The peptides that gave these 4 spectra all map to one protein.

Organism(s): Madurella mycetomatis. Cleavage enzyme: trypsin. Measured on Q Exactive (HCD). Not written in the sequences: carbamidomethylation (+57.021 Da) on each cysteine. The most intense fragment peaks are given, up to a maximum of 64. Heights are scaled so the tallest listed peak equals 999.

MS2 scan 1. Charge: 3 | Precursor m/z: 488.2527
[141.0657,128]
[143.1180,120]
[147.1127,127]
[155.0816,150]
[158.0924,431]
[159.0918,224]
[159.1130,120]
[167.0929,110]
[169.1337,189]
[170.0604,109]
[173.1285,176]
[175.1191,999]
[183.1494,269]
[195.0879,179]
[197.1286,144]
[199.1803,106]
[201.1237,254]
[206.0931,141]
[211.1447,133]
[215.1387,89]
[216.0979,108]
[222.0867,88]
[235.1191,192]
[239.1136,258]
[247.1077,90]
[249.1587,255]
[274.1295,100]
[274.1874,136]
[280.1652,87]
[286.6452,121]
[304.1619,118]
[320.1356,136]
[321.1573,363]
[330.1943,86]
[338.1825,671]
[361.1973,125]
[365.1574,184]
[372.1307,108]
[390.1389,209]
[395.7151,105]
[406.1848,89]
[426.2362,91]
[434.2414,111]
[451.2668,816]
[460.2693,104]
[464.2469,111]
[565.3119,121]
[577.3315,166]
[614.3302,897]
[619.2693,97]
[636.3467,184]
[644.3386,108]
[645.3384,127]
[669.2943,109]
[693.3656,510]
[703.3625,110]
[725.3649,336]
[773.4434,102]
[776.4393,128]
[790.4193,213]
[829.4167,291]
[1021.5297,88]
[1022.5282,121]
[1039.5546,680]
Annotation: [(158.0924, "a2"), (173.1285, "internal-LS-CO"), (175.1191, "y1"), (183.1494, "internal-PL-CO"), (201.1237, "internal-LS"), (211.1447, "internal-PL"), (216.0979, "internal-SQ"), (235.1191, "internal-HP"), (239.1136, "internal-TH"), (321.1573, "y2-NH3"), (338.1825, "y2"), (406.1848, "b4-H2O"), (426.2362, "internal-PLSQ"), (434.2414, "y3-NH3"), (451.2668, "y3"), (614.3302, "y4"), (725.3649, "y5-NH3"), (829.4167, "y6"), (1022.5282, "y8-NH3"), (1039.5546, "y8")]
Suggested sequence: NATHPLSQYLYR - very strong

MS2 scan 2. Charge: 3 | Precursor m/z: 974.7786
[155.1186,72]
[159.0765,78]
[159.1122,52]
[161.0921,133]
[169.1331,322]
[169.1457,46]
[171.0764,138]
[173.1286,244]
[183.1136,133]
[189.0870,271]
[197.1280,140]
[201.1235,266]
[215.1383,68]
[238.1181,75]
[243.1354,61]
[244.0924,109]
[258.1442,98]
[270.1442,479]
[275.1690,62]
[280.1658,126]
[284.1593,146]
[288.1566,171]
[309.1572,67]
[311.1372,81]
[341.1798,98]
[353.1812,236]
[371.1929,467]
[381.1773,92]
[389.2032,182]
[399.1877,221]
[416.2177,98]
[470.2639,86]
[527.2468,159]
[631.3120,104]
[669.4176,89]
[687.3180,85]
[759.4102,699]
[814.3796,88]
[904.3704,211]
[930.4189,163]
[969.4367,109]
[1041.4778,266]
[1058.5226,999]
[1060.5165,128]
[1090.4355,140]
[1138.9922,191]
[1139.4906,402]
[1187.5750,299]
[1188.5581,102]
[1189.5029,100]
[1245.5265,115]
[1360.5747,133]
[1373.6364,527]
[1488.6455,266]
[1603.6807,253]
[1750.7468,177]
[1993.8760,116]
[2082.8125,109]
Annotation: [(159.0765, "internal-GT"), (161.0921, "a2"), (169.1331, "internal-PV-CO"), (171.0764, "b2-H2O"), (173.1286, "internal-VT-CO"), (183.1136, "internal-VT-H2O"), (189.0870, "b2"), (197.1280, "internal-PV"), (201.1235, "internal-VT"), (244.0924, "internal-DQ"), (258.1442, "y2-NH3"), (270.1442, "b3-H2O"), (275.1690, "y2"), (284.1593, "internal-PVS"), (288.1566, "b3"), (371.1929, "b4-H2O"), (389.2032, "b4"), (399.1877, "internal-PVSD"), (470.2639, "b5-H2O"), (527.2468, "internal-PVSDQ"), (687.3180, "y12^2"), (759.4102, "y6"), (1041.4778, "y9-NH3"), (1058.5226, "y9"), (1138.9922, "y20^2"), (1139.4906, "y20^2 iso1"), (1187.5750, "y10"), (1189.5029, "y21^2"), (1373.6364, "y12"), (1488.6455, "y13"), (1603.6807, "y14"), (1750.7468, "y15"), (1993.8760, "y17")]
Suggested sequence: TSVTVGTPVSDQFDDGEEPSDAREQQK - very strong

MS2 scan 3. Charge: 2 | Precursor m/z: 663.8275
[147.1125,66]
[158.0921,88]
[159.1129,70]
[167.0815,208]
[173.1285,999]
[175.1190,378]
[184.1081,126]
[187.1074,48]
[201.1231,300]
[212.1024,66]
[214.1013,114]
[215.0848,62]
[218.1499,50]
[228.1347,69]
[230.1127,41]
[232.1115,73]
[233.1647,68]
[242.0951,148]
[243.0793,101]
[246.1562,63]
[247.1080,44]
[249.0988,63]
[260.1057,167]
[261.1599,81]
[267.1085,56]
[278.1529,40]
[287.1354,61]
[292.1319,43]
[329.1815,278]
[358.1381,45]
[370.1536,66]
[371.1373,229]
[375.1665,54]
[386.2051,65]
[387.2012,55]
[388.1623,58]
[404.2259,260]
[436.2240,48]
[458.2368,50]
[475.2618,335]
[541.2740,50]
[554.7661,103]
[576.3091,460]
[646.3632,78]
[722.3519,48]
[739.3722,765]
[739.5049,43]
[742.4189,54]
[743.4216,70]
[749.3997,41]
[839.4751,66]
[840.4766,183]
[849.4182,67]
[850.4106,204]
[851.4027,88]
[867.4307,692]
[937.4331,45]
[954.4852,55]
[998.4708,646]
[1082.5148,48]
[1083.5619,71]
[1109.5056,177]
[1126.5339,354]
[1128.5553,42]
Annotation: [(158.0921, "y1-NH3"), (173.1285, "a2"), (175.1190, "y1"), (201.1231, "b2"), (212.1024, "internal-TAG-H2O"), (228.1347, "internal-VQ"), (230.1127, "internal-TAG"), (232.1115, "internal-QM-CO"), (246.1562, "y2"), (260.1057, "internal-QM"), (329.1815, "b3"), (387.2012, "y4-NH3"), (388.1623, "internal-QMQ"), (404.2259, "y4"), (458.2368, "y5-NH3"), (475.2618, "y5"), (554.7661, "y10-H2O^2"), (576.3091, "y6"), (722.3519, "y7-NH3"), (739.3722, "y7"), (849.4182, "y8-H2O"), (850.4106, "y8-NH3"), (867.4307, "y8"), (998.4708, "y9"), (1109.5056, "y10-NH3"), (1126.5339, "y10")]
Suggested sequence: TVQMQYTAGTAR - very strong

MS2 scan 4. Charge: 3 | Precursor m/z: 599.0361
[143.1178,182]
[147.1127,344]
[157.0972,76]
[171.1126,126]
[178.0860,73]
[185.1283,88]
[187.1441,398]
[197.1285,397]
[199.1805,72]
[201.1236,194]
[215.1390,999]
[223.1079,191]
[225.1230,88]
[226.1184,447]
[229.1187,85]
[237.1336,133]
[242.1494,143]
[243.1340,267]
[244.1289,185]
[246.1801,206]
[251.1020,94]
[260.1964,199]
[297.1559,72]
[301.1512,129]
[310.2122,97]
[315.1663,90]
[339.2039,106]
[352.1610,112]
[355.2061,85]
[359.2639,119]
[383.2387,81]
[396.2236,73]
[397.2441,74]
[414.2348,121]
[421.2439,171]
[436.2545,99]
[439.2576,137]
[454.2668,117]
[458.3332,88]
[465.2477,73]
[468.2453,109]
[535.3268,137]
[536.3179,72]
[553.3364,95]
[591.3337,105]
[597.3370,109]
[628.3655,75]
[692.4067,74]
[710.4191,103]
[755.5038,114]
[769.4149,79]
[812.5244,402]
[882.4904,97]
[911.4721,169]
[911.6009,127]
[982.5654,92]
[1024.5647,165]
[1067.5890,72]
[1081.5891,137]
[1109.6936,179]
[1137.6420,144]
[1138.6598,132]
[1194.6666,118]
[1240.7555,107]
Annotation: [(147.1127, "y1"), (215.1390, "a2"), (225.1230, "b2-H2O"), (243.1340, "b2"), (260.1964, "y2"), (315.1663, "internal-ADK"), (359.2639, "y3"), (397.2441, "internal-PSIV"), (414.2348, "internal-ADKV"), (439.2576, "b4-H2O"), (458.3332, "y4"), (755.5038, "y7"), (812.5244, "y8"), (1137.6420, "b11")]
Suggested sequence: ELLTLADKVGPSIVVLK - very strong

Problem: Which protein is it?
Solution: Orotidine 5'-phosphate decarboxylase (MMYC01_201197, A0A175VS03).

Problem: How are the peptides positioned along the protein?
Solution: NATHPLSQYLYR (18-29), ELLTLADKVGPSIVVLK (49-65), TVQMQYTAGTAR (109-120), TSVTVGTPVSDQFDDGEEPSDAREQQK (159-185).

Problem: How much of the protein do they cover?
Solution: That is 68 of 375 residues, so 18%.